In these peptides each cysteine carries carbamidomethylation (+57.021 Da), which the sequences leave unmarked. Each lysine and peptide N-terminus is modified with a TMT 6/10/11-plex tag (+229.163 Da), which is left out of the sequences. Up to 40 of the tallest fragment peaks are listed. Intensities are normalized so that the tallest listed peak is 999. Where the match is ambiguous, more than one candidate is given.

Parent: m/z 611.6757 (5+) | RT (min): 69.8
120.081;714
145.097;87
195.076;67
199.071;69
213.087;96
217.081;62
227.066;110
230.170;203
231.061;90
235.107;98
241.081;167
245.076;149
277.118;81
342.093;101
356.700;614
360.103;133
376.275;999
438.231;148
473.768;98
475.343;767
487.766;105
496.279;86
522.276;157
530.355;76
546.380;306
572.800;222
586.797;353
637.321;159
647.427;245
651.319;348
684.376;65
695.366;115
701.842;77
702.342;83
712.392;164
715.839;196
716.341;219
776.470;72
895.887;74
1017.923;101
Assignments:
376.275	y1 +K
475.343	y2 +V
546.380	y3 +A
647.427	y4 +T
776.470	y5 +E
712.392	b4
356.700	b4++
438.231	b5++ +Y
487.766	b6++ +V
695.366	b4-NH3
522.276	b7-H3PO4++
586.797	b8-H3PO4++
651.319	b9-H3PO4++
715.839	b10-H3PO4++
213.087	int(PD)
217.081	int(ED-CO)
227.066	int(ED-H2O)
231.061	int(DD)
245.076	int(ED)
277.118	int(FE)
342.093	int(EDD-H2O)
360.103	int(EDD)
120.081	imm F
230.170	intact tag
716.341	b10-H3PO4++ 13C
Match: NRPDYVS[Phospho]EEEEDDEDFETAVK
Assignment confidence: firm
PTMs: phosphorylation on S7
Chemical formula: C121[13C]8H195N28[15N]2O53P
Mass error: -0.4 ppm
Bonds covered: 8 of 20
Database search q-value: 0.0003
Source protein: E3 SUMO-protein ligase RanBP2 (RANBP2, P49792)
Location: 2662-2682
Taxon: Homo sapiens
Precursor neutral mass: 3053.342 Da
Residues whose order the peaks leave open: N1-D4, S7-F16

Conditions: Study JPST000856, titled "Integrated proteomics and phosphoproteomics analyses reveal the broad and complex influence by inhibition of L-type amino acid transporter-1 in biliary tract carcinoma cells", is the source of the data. The specimen is from Homo sapiens. Experimental condition: strain: KKU-213; material: biliary tract cancer cells; extract: IMAC phosphopeptide enrichment. Digestion of the proteins employed trypsin. The spectra were recorded on Q Exactive.